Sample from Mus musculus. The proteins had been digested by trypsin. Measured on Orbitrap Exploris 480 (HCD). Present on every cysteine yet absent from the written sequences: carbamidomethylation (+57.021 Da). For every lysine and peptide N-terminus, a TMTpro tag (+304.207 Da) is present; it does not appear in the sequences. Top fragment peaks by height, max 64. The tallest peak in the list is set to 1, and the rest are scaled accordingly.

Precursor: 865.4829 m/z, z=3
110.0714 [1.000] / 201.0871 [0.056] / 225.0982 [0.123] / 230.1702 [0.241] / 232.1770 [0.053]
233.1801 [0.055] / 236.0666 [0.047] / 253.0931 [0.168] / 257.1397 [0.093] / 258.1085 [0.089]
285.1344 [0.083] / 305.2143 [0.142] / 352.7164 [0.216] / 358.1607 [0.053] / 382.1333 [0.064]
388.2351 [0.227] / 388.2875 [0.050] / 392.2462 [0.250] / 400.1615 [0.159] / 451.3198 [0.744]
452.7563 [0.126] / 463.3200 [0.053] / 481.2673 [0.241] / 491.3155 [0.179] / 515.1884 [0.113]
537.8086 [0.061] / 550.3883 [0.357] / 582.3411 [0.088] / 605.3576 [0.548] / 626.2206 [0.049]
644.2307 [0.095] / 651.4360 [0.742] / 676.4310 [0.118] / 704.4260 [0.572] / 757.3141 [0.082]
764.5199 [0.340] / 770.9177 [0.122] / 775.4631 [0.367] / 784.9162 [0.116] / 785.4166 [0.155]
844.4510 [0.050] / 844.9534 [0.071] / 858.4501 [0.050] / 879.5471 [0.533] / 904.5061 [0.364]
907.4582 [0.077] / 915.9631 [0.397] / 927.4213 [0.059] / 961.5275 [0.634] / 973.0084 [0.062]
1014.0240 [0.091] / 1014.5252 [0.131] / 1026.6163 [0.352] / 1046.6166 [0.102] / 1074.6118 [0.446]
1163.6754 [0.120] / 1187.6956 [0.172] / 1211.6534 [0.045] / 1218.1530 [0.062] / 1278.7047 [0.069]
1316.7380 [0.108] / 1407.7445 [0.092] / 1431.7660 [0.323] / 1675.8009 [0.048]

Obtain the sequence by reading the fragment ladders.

Precursor record: m/z 865.4829 | charge 3+ | neutral mass 2593.427 Da.

y ladder (C-terminus first), start = water + proton (19.018):
y1 451.3198: +432.3020 = K(+304.21)
y2 550.3883: +99.0685 = V
y3 651.4360: +101.0477 = T
y4 764.5199: +113.0839 = L/I
y5 879.5471: +115.0272 = D
y6 1026.6163: +147.0692 = F
y7 1163.6754: +137.0591 = H
y8 1278.7047: +115.0293 = D
y9 1407.7445: +129.0398 = E
MH+ - last y ion: 1186.69 = a stretch of undetermined residues

b series, reading in from the N-terminus, initial value a proton (1.007):
b1 392.2462: +391.2389 = S with the terminal +304.21
b2 491.3155: +99.0693 = V
b3 605.3576: +114.0421 = N
b4 704.4260: +99.0684 = V
b5 775.4631: +71.0371 = A
b6 904.5061: +129.0430 = E
b7 961.5275: +57.0214 = G
b8 1074.6118: +113.0843 = L/I
b9 1187.6956: +113.0838 = L/I
b10 1316.7380: +129.0424 = E
b11 1431.7660: +115.0280 = D

Match = SVNVAEGLIEDHFDITVK, mass (calc.) = 2593.425 Da. The mass differences alone cannot distinguish L from I.

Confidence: secure, 99%
Assignments: 451.3198: y1, 550.3883: y2, 651.4360: y3, 764.5199: y4, 879.5471: y5, 1026.6163: y6, 1163.6754: y7, 582.3411: y7^2, 1278.7047: y8, 1407.7445: y9, 392.2462: b1, 491.3155: b2, 605.3576: b3, 704.4260: b4, 775.4631: b5, 904.5061: b6, 961.5275: b7, 1074.6118: b8, 1187.6956: b9, 1316.7380: b10, 1431.7660: b11, 784.9162: b12^2, 858.4501: b13^2, 915.9631: b14^2, 907.4582: b14-NH3^2, 1014.0240: b16-H2O^2, 1014.5252: b16-NH3^2, 463.3200: a2, 676.4310: a4, 1046.6166: a8, 201.0871: int(AE), 225.0982: int(DH-CO), 253.0931: int(DH), 257.1397: int(HF-CO), 258.1085: int(AEG), 285.1344: int(HF), 358.1607: int(IED), 382.1333: int(EDH), 400.1615: int(DHF), 515.1884: int(DHFD), 110.0714: immonium H, 305.2143: cleaved tag, 785.4166: b12^2+i